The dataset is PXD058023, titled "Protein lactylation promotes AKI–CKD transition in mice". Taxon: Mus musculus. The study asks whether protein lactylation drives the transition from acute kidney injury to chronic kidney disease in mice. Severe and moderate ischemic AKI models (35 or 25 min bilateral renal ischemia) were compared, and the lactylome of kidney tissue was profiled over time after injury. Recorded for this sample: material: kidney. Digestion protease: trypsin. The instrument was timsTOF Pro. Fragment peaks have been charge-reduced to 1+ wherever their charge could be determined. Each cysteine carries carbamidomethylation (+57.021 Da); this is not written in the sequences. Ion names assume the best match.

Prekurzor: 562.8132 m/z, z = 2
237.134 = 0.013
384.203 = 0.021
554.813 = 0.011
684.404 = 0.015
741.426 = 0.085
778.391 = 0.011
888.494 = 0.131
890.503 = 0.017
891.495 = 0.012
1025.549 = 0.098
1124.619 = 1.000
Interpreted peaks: 237.13 is b2, 384.20 is b3, 684.40 is y5, 741.43 is y6, 778.39 is b6, 888.49 is y7, 891.50 is b7, 1025.55 is y8, 1124.62 is p
First choice: VHFGHK[Lactyl]LSK
Assignment confidence: 85%
PTMs: lactylation on K6; Theoretical neutral mass: 1123.6138 Da; Precursor error: -1.8 ppm; Bond coverage: 6 of 8; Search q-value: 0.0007; Protein match: Kynurenine 3-monooxygenase (Kmo, Q91WN4); Position in protein: 130-138; Species: Mus musculus; Stretches of unproven order: H5-K6, S8-K9